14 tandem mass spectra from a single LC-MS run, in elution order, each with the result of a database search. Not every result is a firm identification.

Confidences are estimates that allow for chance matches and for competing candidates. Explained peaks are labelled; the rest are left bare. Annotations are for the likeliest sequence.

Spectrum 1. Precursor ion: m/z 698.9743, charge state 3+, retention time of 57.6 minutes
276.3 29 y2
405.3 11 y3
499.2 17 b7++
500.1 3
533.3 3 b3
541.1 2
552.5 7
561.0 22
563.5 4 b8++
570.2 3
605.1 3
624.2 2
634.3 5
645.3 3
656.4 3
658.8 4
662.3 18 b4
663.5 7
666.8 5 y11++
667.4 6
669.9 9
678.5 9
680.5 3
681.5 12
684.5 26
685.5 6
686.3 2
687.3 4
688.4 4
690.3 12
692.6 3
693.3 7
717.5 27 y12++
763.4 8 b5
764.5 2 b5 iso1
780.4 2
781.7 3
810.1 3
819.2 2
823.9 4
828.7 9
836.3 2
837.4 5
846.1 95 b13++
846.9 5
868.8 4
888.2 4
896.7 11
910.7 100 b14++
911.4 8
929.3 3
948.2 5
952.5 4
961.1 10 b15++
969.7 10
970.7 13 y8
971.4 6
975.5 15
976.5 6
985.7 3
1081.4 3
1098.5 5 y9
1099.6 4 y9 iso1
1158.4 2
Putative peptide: [TMT6plex]-ESSETPDQFMTADETR and a sodium ion in place of a proton (+21.982 Da), position not fixed by the fragments (strong, 90%)
Protein match: CD44 antigen (CD44, P16070) | Organism: Homo sapiens

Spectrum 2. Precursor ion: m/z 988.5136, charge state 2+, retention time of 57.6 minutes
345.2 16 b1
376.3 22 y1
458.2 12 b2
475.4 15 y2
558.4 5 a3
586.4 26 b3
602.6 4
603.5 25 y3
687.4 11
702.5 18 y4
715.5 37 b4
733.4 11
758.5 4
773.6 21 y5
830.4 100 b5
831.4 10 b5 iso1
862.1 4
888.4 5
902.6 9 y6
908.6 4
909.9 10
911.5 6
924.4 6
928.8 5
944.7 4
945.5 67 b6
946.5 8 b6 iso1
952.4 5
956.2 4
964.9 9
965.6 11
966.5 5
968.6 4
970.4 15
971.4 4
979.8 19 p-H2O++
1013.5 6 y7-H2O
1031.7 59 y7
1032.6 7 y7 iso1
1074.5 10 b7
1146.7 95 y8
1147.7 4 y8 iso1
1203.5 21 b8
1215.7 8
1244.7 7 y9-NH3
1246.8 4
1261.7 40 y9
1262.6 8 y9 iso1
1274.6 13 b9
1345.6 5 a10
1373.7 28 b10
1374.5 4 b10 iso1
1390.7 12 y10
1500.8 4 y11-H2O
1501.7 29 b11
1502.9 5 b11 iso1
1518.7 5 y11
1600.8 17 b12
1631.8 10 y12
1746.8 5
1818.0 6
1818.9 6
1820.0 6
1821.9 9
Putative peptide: [TMT6plex]-DIQEN[Deamidated]DEEAVQVK[TMT6plex] (very strong, 99%)
Calculated mass: 1975.0152 Da | Error: -1.3 ppm | Bond coverage: 12 of 12 | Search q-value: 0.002 | Protein match: 26S proteasome non-ATPase regulatory subunit 11 (PSMD11, O00231) | Organism: Homo sapiens

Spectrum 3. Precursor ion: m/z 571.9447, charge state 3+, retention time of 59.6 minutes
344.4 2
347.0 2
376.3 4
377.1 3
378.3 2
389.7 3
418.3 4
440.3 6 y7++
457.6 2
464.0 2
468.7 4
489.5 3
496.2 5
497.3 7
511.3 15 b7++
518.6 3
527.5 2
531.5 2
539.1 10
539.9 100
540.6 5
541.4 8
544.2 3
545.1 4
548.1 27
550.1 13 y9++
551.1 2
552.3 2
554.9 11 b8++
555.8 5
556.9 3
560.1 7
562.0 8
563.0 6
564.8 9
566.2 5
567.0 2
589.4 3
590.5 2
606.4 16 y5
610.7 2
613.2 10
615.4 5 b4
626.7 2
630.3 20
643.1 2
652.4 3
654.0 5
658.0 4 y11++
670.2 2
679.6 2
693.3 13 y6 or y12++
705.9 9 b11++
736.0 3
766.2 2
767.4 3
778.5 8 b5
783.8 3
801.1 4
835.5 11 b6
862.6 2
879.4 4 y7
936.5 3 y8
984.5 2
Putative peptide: [TMT6plex]-VASQYGWSGNMER (very strong, 99%)
Calculated mass: 1712.8143 Da | Error: -1.2 ppm | Bond coverage: 7 of 12 | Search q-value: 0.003

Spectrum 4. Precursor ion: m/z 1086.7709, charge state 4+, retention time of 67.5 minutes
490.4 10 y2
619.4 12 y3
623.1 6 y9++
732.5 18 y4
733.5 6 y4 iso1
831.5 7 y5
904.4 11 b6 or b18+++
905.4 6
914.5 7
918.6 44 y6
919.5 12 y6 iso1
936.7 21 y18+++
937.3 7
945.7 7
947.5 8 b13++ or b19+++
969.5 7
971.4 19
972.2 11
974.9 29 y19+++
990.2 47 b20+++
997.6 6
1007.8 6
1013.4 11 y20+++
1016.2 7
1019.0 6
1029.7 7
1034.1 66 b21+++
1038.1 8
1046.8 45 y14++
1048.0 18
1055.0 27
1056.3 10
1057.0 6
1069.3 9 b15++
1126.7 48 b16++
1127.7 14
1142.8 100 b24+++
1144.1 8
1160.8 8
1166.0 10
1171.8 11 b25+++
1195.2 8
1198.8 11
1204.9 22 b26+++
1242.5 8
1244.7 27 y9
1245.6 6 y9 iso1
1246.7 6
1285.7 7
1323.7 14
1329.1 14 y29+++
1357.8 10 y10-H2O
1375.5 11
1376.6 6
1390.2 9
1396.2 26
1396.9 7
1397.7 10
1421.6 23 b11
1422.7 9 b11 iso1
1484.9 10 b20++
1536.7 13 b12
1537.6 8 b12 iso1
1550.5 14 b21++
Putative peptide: [TMT6plex]-EGEETEGSEEDDK[TMT6plex]ENDK[TMT6plex]TEEMPNDSVLENK[TMT6plex] picked at isotope +1 (very strong, 98%)
Calculated mass: 4342.0577 Da | Bond coverage: 13 of 29 | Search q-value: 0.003 | Protein match: Nuclear autoantigenic sperm protein (NASP, P49321) | Organism: Homo sapiens

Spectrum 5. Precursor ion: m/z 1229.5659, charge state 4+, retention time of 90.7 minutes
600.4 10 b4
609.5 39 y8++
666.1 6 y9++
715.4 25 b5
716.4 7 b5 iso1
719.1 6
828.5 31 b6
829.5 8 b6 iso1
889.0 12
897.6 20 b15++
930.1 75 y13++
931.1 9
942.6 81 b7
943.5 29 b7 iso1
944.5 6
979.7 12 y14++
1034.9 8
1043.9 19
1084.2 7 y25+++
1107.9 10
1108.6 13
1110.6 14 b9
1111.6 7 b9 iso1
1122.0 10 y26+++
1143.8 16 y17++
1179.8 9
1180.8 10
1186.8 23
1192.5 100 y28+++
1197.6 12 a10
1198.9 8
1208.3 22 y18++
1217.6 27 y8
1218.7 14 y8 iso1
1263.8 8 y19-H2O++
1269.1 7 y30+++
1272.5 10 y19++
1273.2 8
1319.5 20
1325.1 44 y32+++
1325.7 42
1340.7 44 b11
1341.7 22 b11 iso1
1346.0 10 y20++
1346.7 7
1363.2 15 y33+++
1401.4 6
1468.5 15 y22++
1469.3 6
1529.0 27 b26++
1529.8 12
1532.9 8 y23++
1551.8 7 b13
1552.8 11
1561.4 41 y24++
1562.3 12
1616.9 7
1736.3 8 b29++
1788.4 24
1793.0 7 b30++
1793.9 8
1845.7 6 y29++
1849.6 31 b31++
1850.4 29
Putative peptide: [TMT6plex]-AAVEDINPADDPNNQGEDEFEEAEQVREENLPDENEEQK[TMT6plex] picked at isotope +1 (moderate, 75%); else [TMT6plex]-AAVEDINPADDPNNQGEDEFEEAEQVREEN[Deamidated]LPDENEEQK[TMT6plex] (very weak, 5%); else [TMT6plex]-AAVEDINPADDPNNQGEDEFEEAEQ[Deamidated]VREENLPDENEEQK[TMT6plex] (very weak, 5%)
The extra dalton could be deamidation or an isotope peak.
Protein match: Golgi integral membrane protein 4 (GOLIM4, O00461) | Organism: Homo sapiens

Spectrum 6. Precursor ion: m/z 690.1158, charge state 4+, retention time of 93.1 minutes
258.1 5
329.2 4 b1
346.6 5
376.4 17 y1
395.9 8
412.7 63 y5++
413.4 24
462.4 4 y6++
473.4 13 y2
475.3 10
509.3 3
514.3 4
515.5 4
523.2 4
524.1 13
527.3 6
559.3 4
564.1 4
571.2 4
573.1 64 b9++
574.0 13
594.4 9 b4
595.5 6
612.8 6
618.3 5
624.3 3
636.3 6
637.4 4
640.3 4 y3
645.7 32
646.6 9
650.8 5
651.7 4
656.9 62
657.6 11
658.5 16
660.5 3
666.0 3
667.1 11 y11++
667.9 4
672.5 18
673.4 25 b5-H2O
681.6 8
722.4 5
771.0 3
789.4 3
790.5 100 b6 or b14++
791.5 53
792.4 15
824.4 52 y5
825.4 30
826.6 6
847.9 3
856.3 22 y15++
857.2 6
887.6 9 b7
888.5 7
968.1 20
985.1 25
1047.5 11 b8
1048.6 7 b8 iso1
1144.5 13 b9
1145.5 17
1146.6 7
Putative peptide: [TMT6plex]-VPPAPVPC[Carbamidomethyl]PPPSPGPSAVPSS[Phospho]PK[TMT6plex] (strong, 95%); else [TMT6plex]-VPPAPVPC[Carbamidomethyl]PPPSPGPSAVPS[Phospho]SPK[TMT6plex] (very weak, 5%)
Localization is not certain.
Calculated mass: 2756.4378 Da | Error: -1.3 ppm | Bond coverage: 11 of 22 | Protein match: BAG family molecular chaperone regulator 3 (BAG3, O95817) | Organism: Homo sapiens

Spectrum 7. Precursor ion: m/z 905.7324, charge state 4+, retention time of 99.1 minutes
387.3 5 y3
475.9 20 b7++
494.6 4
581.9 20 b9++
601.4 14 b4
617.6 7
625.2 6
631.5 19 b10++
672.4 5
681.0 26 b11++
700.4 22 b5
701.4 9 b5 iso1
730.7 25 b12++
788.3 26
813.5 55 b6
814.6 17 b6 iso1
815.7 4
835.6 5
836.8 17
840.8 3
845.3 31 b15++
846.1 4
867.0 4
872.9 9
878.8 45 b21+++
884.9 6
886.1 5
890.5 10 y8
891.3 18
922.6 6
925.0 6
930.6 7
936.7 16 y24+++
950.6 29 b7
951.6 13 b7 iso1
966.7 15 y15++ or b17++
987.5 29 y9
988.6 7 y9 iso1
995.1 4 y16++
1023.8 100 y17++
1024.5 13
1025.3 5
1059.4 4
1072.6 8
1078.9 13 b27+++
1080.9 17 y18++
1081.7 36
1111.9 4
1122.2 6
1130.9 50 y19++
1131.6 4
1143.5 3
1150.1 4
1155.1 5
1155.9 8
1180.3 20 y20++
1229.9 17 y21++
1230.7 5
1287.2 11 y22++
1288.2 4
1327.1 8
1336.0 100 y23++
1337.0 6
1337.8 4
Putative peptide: [TMT6plex]-SLGNVIHPDVVVN[Deamidated]GGQDQSK[TMT6plex]EPPYGADVLR (strong, 90%)
Calculated mass: 3618.9048 Da | Error: -1.2 ppm | Bond coverage: 15 of 29 | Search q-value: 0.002 | Protein match: Isoleucine--tRNA ligase, mitochondrial (IARS2, Q9NSE4) | Organism: Homo sapiens

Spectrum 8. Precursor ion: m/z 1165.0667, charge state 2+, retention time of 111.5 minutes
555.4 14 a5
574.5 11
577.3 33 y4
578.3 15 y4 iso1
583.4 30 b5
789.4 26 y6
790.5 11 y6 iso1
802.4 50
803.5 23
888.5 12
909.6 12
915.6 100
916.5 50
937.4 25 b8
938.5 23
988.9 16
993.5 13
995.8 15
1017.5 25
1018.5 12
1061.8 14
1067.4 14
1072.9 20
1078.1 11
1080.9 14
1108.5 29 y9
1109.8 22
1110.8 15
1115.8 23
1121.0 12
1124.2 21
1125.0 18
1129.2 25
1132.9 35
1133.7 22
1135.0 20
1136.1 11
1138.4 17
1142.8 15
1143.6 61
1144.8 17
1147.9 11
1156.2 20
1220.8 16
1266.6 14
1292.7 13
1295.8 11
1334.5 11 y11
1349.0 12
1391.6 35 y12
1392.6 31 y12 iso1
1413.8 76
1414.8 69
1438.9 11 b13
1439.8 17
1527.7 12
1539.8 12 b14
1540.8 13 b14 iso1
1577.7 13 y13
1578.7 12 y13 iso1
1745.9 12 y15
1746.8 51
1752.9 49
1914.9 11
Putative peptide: [TMT6plex]-GAGPAPAWGPEAFTPDWESR picked at isotope +1 (strong, 90%)
Calculated mass: 2327.1174 Da | Bond coverage: 8 of 19 | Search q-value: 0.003 | Protein match: Proteasome subunit beta type-6 (PSMB6, P28072) | Organism: Homo sapiens

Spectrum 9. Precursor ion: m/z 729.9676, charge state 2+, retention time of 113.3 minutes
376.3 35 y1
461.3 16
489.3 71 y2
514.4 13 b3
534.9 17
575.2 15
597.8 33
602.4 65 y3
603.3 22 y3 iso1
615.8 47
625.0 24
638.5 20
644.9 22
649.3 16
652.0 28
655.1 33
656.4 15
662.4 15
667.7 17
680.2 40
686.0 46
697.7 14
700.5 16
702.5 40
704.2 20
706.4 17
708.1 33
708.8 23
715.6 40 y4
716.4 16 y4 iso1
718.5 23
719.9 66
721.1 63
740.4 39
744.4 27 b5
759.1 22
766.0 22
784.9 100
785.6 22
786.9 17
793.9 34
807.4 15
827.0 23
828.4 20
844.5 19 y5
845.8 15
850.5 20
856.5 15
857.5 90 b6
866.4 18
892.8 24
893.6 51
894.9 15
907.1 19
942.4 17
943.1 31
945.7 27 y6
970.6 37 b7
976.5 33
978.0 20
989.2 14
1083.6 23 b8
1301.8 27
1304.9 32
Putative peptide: [TMT6plex]-GNITELLLK[TMT6plex] (very strong, 99%)
Calculated mass: 1457.9223 Da | Error: -1.1 ppm | Bond coverage: 6 of 8 | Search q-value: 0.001 | Protein match: Staphylococcal nuclease domain-containing protein 1 (SND1, Q7KZF4) | Organism: Homo sapiens

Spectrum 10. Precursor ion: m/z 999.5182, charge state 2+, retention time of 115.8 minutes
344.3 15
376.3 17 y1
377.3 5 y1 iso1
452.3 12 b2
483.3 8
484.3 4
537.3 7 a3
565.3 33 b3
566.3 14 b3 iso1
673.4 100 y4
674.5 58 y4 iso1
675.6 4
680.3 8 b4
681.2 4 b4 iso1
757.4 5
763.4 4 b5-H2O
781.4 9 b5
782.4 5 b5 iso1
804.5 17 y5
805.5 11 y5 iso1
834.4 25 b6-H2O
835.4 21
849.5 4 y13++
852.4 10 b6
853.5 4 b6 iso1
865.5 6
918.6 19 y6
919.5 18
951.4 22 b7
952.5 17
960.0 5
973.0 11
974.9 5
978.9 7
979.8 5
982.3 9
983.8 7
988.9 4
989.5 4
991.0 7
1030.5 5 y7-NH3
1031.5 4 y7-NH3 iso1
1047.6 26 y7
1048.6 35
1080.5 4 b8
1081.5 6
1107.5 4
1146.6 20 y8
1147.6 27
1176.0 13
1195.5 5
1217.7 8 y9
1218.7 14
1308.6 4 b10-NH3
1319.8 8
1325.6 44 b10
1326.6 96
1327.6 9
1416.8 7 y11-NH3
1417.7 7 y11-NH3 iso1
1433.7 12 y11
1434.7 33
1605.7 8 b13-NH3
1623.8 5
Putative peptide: [TMT6plex]-AC[Trioxidation]LDTAVENMPSLK[TMT6plex] (strong, 90%)
Calculated mass: 1997.0215 Da | Error: +0.2 ppm | Bond coverage: 11 of 13 | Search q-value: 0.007 | Protein match: Fatty acid synthase (FASN, P49327) | Organism: Homo sapiens

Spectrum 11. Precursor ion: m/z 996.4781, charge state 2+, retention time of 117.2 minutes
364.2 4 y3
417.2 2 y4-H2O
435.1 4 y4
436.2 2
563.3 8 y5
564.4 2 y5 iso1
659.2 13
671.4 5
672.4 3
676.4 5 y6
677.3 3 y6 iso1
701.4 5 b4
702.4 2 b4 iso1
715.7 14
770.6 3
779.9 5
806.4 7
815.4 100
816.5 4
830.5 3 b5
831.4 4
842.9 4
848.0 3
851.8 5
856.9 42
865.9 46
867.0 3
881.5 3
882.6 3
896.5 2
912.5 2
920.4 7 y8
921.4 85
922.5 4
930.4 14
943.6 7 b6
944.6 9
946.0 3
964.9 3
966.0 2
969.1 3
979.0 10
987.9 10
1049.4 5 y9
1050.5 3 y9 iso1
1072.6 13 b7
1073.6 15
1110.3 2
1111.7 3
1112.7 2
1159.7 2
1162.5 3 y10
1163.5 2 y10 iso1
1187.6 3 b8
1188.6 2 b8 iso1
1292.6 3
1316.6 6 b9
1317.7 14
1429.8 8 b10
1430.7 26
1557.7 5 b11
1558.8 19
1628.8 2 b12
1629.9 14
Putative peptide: [TMT6plex]-TQLEELEDELQATED (strong, 90%)
Calculated mass: 1990.9422 Da | Error: -0.3 ppm | Bond coverage: 9 of 14 | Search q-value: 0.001

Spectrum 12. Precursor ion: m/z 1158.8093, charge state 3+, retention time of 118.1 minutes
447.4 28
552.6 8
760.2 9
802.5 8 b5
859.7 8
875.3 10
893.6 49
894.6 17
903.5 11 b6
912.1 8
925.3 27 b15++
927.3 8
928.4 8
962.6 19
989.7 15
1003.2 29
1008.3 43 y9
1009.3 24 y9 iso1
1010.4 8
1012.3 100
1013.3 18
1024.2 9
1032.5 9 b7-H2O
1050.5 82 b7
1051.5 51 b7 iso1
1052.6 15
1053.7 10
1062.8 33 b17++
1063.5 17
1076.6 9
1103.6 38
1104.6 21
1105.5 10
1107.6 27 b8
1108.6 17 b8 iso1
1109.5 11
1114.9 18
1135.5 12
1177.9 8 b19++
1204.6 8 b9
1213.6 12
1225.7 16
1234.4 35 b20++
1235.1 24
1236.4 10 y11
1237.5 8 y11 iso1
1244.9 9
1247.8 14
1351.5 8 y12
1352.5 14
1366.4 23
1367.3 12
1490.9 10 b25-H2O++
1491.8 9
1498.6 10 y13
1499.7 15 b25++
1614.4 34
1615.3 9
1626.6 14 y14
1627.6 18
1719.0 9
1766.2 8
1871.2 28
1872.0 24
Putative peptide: [TMT6plex]-INETDTFGPGDDDEIQFDDIGDDDEDIDD (strong, 90%)
Calculated mass: 3473.4117 Da | Error: -1.6 ppm | Bond coverage: 12 of 28 | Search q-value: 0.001

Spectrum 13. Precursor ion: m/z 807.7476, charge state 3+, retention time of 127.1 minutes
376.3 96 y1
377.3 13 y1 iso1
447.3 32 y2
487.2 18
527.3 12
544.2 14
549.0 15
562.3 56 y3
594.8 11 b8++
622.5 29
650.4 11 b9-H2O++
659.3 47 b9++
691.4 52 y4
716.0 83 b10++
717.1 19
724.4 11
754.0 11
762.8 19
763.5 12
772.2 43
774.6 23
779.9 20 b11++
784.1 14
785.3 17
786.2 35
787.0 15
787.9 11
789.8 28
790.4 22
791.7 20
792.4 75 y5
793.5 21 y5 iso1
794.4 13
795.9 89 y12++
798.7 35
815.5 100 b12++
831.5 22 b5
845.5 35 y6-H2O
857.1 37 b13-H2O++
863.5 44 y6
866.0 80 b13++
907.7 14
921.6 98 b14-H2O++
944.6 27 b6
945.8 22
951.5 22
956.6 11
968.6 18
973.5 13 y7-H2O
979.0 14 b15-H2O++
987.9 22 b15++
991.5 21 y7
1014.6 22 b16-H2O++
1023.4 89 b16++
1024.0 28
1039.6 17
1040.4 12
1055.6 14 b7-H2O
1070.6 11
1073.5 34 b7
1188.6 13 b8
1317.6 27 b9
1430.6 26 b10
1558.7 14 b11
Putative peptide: [TMT6plex]-TQ[Deamidated]LEELEDELQATEDAK[TMT6plex] (strong, 90%)
Calculated mass: 2420.2212 Da | Error: -0.1 ppm | Bond coverage: 12 of 16 | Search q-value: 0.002

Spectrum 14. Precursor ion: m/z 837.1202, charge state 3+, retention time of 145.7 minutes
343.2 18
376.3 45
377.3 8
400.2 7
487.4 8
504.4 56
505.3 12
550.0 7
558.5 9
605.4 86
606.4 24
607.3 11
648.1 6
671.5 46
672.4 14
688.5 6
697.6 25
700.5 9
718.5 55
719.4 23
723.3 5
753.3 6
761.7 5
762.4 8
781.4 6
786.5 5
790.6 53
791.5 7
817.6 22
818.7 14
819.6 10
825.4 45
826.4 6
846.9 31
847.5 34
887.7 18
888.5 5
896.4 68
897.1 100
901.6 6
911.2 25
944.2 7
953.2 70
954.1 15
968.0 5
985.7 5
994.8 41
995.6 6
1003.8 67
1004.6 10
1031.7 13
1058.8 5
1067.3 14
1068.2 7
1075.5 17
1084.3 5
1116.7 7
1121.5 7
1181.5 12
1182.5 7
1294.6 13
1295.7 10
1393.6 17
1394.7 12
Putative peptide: no reliable match

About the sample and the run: Sample: Homo sapiens. Recorded for this sample: fraction: 2. Protease: trypsin. Measured on Orbitrap Fusion Lumos (CID). Fragment m/z values are accurate only to about 0.5.